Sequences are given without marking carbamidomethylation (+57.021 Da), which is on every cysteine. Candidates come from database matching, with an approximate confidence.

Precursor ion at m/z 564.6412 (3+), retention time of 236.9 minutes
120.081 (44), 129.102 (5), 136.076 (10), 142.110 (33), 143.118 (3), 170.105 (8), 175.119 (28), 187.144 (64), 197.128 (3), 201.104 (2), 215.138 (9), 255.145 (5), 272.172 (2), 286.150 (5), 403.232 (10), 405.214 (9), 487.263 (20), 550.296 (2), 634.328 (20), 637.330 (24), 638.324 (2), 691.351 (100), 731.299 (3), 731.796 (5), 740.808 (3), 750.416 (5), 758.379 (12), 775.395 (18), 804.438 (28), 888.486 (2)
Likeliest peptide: QLYLQELLGFSQPR, 99%
Modifications: none; Calculated mass: 1690.9043 Da; Backbone bonds with an ion: 8 of 13; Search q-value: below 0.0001; Protein: Glutamyl-Q tRNA(Asp) synthetase (gluQ, Q88DX4); Position in protein: 206-219; Species: Pseudomonas putida
Fragment matches: Imm-F (120.081); Imm-Y (136.076); y1 (175.119); y2-NH3 (255.145); y2 (272.172); b3 (405.214); y4 (487.263); y5 (634.328); y6 (691.351); b6-NH3 (758.379); b6 (775.395); y7 (804.438); b7 (888.486)

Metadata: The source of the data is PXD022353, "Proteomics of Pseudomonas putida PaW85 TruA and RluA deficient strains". Organism: Pseudomonas putida KT2440. Conditions of this sample: strain: PaW85 (KT2440 isogenic); material: whole cells; genotype: wild type; medium: M9 glucose + casamino acids; time: mid-log phase. Protein digestion was performed with trypsin. The instrument used was LTQ Orbitrap XL.